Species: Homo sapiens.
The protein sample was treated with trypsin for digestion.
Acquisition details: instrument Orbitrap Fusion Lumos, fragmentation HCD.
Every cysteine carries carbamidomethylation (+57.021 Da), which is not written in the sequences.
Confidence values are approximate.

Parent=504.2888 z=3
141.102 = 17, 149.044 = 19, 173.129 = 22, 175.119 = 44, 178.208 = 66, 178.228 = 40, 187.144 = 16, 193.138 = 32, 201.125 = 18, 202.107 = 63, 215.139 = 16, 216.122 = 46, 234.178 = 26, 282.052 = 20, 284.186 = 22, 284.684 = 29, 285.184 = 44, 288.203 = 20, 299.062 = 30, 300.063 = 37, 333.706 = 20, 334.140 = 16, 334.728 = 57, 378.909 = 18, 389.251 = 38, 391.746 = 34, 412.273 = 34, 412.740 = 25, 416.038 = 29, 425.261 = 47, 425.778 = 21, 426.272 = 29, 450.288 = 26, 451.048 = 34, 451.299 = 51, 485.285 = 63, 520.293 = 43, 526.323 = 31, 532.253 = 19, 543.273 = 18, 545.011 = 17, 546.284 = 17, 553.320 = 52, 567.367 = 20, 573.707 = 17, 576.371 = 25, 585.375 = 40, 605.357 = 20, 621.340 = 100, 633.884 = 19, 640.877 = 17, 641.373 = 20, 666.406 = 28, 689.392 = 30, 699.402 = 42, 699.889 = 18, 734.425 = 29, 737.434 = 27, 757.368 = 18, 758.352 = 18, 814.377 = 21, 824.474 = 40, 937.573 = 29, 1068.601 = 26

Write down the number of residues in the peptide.
Residues: 12.

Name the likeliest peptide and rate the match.
LSK(gg)MLSALQHLR 0.99

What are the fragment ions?
175.119 → y1
288.203 → y2
425.261 → y3
553.320 → y4
666.406 → y5
333.706 → y5²⁺
737.434 → y6
824.474 → y7
412.740 → y7²⁺
1068.601 → y9
201.125 → b2
173.129 → a2

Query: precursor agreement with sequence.
Compared with the calculated m/z (504.2889), the error amounts to -0.3 ppm.